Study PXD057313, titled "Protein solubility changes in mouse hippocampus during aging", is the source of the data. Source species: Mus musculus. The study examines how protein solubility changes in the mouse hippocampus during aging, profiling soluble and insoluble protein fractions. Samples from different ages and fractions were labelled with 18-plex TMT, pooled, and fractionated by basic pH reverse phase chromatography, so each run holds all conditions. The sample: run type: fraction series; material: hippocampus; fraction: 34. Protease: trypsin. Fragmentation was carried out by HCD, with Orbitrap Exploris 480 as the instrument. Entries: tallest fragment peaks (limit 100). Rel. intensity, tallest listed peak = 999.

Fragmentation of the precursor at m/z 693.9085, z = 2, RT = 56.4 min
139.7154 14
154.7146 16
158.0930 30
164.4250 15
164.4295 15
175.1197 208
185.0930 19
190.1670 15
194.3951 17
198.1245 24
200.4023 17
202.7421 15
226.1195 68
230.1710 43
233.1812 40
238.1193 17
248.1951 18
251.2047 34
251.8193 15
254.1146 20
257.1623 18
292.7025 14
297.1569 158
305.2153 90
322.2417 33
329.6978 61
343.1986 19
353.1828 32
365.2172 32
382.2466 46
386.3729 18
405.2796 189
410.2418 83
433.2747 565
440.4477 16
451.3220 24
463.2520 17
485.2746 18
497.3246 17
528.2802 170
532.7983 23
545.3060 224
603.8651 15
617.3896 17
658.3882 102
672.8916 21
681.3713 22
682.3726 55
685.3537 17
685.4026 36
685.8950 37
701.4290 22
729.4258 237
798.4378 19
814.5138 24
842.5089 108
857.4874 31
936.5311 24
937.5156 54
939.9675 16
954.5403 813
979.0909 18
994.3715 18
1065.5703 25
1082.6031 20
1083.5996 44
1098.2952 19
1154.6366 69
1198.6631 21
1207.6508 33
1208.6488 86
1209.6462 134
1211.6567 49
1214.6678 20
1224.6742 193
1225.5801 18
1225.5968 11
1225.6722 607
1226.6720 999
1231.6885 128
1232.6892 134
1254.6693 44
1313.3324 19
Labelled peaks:
- 175.1197: y(1) +R
- 545.3060: y(5)
- 329.6978: y(6)^2 +I
- 365.2172: y(7)^2 +A
- 857.4874: y(8) +Q
- 954.5403: y(9) +P
- 433.2747: b(1) +(tmtpro)-Q
- 658.3882: b(3) +PQ
- 729.4258: b(4) +A
- 842.5089: b(5) +I
- 158.0930: y(1)-17
- 257.1623: y(2)-17
- 528.2802: y(5)-17
- 936.5311: y(9)-18
- 937.5156: y(9)-17
- 405.2796: a(1)
- 701.4290: a(4)
- 814.5138: a(5)
- 185.0930: int PS
- 198.1245: int PQ-28
- 226.1195: int PQ
- 297.1569: int PQA
- 410.2418: int PQAI
- 305.2153: whole tag
Interpretation: (tmtpro)-QPQAIPSSVR (99%)
Formula: C54[13C]7H104N16[15N]2O18
Precursor error: +5.3 ppm
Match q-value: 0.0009
Protein: Transcription factor HIVEP2 (Hivep2, Q3UHF7)
Observed mass: 1385.802 Da
Residues the ladder does not order: P6-V9